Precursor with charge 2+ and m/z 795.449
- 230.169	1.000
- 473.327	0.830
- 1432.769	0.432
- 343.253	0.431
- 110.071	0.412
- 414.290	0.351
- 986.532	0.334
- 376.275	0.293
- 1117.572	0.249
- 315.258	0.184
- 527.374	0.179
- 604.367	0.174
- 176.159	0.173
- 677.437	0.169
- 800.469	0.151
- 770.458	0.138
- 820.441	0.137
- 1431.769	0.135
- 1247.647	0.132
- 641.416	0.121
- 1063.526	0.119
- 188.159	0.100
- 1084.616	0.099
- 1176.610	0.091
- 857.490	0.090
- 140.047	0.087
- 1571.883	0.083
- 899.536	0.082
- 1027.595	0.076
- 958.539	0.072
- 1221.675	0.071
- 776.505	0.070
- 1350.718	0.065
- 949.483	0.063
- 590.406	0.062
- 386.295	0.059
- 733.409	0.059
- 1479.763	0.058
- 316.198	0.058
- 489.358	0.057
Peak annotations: 376.275 [y1 +K(+229.16)], 473.327 [y2 +P], 604.367 [y3 +M], 733.409 [y4 +E], 820.441 [y5 +S], 949.483 [y6 +E], 1063.526 [y7 +N], 1176.610 [y8 +L], 1247.647 [y9 +A], 343.253 [b1 +(+229.16)-L], 414.290 [b2 +A], 527.374 [b3 +L], 641.416 [b4 +N], 770.458 [b5 +E], 857.490 [b6 +S], 986.532 [b7 +E], 1117.572 [b8 +M], 315.258 [a1], 386.295 [a2], 958.539 [a7], 230.169 [whole tag]
Possible sequences: {"(+229.16)-LALNESEMPK(+229.16)": 0.99}
Modified residues: a TMT 6/10/11-plex tag on the N-terminus and a TMT 6/10/11-plex tag on K10
Chemical formula: C64[13C]8H122N14[15N]2O21S
Monoisotopic mass: 1588.8900 Da
Intensity explained: 68%
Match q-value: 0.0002
Protein: Nuclear cap-binding protein subunit 1 (NEMVEDRAFT_v1g193215, A7ST09)

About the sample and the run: Taxon: Nematostella vectensis. The sample: material: decellularized mesoglea (extracellular matrix). Protease: trypsin. Acquisition instrument: Q Exactive.